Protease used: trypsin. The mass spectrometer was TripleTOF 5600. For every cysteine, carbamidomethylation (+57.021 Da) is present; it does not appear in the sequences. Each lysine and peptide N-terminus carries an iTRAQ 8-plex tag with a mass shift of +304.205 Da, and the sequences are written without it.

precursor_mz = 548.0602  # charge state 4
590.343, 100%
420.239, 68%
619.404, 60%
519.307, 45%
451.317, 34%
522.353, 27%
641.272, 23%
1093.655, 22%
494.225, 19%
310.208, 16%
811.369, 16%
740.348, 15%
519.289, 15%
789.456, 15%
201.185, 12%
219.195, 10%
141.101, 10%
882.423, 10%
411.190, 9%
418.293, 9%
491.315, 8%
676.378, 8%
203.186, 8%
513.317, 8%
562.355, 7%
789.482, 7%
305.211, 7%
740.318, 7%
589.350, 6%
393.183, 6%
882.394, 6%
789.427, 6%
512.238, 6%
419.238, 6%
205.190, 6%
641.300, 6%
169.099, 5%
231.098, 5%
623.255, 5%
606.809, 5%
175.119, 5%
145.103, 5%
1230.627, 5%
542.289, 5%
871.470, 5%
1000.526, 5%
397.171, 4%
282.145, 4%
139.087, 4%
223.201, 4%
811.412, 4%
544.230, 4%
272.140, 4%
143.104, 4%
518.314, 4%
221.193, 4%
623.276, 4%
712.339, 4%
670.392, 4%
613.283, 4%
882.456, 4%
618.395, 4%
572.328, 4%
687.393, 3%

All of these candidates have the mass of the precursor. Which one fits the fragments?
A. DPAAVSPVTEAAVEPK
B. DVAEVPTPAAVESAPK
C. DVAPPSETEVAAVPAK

Best fit: C
Compare the matched b and y ions: 2 for A, 6 for B and 11 for C.

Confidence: near certain
Ion assignments: 590.343 = b3, 420.239 = b1, 619.404 = y3, 519.307 = b2, 451.317 = y1, 522.353 = y2, 641.272 = internal PPSETE, 310.208 = y3^2, 491.315 = a2, 562.355 = a3, 305.211 = intact tag, 231.098 = internal ET, 1230.627 = b9, 871.470 = b6, 1000.526 = b7, 282.145 = internal PPS, 572.328 = b3-H2O, 687.393 = b4